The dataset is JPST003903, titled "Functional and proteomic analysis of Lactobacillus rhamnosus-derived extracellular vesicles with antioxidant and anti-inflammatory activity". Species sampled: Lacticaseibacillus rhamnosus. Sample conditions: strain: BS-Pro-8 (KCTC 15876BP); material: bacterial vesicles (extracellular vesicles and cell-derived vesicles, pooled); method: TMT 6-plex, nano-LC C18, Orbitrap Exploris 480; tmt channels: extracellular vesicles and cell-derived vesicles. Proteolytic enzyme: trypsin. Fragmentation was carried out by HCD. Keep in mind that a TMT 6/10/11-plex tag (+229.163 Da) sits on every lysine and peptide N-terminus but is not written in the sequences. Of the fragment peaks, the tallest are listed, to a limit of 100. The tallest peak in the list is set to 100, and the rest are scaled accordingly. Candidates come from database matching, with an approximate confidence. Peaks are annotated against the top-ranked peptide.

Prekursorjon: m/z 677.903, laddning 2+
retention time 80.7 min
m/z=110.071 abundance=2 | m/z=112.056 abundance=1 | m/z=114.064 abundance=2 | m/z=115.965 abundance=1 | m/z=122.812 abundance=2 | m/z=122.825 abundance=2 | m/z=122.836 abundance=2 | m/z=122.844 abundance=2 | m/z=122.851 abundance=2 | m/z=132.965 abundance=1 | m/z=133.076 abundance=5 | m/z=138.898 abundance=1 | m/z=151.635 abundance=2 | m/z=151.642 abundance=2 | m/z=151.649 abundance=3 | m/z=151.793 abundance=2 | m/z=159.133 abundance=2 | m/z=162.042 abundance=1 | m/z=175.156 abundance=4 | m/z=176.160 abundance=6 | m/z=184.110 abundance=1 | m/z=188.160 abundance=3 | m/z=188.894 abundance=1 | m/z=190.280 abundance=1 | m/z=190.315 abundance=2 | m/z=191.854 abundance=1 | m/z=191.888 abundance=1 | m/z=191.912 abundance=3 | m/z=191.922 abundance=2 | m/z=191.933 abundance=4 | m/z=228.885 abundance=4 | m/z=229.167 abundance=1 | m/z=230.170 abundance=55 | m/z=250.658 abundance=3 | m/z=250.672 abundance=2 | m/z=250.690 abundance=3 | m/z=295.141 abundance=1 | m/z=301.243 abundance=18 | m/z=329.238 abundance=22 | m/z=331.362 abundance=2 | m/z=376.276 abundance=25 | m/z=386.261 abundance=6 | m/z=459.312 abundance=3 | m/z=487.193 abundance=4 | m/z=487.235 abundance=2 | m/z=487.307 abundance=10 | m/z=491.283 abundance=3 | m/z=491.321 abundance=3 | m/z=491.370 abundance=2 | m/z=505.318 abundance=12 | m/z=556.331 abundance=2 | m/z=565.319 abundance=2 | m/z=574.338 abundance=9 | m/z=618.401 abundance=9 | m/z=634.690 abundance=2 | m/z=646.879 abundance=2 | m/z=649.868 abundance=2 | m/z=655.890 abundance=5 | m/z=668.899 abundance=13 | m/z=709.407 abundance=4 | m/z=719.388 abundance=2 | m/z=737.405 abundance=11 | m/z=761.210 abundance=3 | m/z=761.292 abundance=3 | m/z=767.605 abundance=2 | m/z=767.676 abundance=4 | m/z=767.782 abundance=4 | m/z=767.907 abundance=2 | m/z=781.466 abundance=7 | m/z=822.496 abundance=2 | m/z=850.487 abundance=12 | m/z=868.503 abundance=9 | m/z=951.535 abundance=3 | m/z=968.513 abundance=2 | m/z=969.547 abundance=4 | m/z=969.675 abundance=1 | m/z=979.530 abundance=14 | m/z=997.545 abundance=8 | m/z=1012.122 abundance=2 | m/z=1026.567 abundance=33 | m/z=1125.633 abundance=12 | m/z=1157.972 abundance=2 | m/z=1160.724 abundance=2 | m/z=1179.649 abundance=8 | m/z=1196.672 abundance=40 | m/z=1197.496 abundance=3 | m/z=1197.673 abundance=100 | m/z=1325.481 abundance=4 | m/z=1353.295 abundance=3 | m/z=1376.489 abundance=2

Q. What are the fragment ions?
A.
376.276	y1 +K
505.318	y2 +E
618.401	y3 +L
781.466	y4 +Y
868.503	y5 +S
969.547	y6 +T
1026.567	y7 +G
329.238	b1 +V
386.261	b2 +G
487.307	b3 +T
574.338	b4 +S
737.405	b5 +Y
850.487	b6 +L
979.530	b7 +E
951.535	y6-H2O
556.331	b4-H2O
719.388	b5-H2O
301.243	a1
459.312	a3
709.407	a5
822.496	a6
668.899	precursor-H2O++
230.170	whole tag

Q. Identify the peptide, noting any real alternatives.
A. VGTSYLEK
Confidence: near certain
Alternative assignments: none close

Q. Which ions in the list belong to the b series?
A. b1, b2, b3, b4, b5, b6 and b7.

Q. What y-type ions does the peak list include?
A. y1, y2, y3, y4, y5, y6 and y7.

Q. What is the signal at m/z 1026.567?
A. The peak at m/z 1026.567 is assigned to y7, which represents the last 7 residues (GTSYLEK), charge 1+.